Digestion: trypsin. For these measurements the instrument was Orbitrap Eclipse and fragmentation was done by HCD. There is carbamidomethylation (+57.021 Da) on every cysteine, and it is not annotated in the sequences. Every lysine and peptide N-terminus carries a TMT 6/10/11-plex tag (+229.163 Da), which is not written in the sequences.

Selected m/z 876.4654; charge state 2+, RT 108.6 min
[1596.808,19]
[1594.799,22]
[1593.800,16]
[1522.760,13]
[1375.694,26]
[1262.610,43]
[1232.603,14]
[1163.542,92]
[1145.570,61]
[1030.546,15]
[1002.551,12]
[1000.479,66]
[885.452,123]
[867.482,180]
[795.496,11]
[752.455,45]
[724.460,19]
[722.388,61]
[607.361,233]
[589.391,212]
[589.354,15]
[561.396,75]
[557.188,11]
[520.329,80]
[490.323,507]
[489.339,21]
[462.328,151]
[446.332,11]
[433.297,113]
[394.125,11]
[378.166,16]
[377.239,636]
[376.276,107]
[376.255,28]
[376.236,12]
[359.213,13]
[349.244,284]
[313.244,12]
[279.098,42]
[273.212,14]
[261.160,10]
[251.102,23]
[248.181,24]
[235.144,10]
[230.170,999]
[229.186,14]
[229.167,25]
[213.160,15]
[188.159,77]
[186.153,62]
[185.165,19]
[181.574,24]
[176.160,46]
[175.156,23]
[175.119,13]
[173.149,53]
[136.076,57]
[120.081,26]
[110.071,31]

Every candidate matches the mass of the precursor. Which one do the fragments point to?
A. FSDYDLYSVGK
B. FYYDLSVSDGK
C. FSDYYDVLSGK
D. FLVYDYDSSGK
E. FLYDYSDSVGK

(D)
Matched b and y ion counts: 4 for A, 4 for B, 6 for C, 18 for D and 6 for E.

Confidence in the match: 99%
Ion assignments: 376.276 y1 | 433.297 y2 | 520.329 y3 | 607.361 y4 | 722.388 y5 | 885.452 y6 | 1000.479 y7 | 1163.542 y8 | 1262.610 y9 | 1375.694 y10 | 377.239 b1 | 490.323 b2 | 589.391 b3 | 752.455 b4 | 867.482 b5 | 1030.546 b6 | 1145.570 b7 | 1232.603 b8 | 589.354 y4-H2O | 349.244 a1 | 462.328 a2 | 561.396 a3 | 724.460 a4 | 1002.551 a6 | 185.165 int LV-CO | 213.160 int LV | 251.102 int YD-CO | 279.098 int YD | 378.166 int VYD | 394.125 int DYD | 557.188 int YDYD | 120.081 imm. F | 136.076 imm. Y | 230.170 intact tag